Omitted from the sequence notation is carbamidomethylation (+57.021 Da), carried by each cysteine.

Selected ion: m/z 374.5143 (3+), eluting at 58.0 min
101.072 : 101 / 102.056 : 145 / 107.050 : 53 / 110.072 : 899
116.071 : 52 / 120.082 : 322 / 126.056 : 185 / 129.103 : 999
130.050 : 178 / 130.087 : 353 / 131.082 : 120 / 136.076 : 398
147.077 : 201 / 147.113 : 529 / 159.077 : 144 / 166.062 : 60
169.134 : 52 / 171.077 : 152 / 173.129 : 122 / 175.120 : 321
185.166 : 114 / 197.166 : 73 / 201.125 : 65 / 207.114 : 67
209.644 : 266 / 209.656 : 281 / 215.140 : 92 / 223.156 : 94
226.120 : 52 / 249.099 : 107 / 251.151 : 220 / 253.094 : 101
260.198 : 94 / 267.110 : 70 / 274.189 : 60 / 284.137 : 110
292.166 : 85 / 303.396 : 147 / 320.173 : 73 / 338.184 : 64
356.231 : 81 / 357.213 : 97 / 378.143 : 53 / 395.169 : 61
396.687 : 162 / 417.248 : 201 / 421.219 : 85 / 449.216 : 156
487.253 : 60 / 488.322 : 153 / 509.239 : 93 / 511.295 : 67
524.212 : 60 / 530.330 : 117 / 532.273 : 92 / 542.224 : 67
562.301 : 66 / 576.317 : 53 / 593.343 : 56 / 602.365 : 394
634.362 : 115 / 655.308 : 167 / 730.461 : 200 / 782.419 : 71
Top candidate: ESLHLEEHQ (very strong)
PTMs: none
Precursor error: +5.5 ppm
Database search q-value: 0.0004
Identified fragments: 147.077 = y1, 284.137 = y2, 542.224 = y4, 655.308 = y5, 396.687 = y6^2, 130.050 = y1-NH3, 267.110 = y2-NH3, 395.169 = y3-H2O, 524.212 = y4-H2O, 449.216 = b4-H2O, 562.301 = b5-H2O, 102.056 = a1, 320.173 = int(SLH-H2O), 338.184 = int(SLH), 509.239 = int(HLEE), 101.072 = immonium Q, 110.072 = immonium H
Probable co-eluting peptide: KLVDHIGNVK (3+), giving 147.113 = y1, 417.248 = y4, 530.330 = y5, 593.343 = b5, 782.419 = y7

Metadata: The sample analysed here came from Drosophila melanogaster. The sample was digested using trypsin. Fragmentation method: HCD.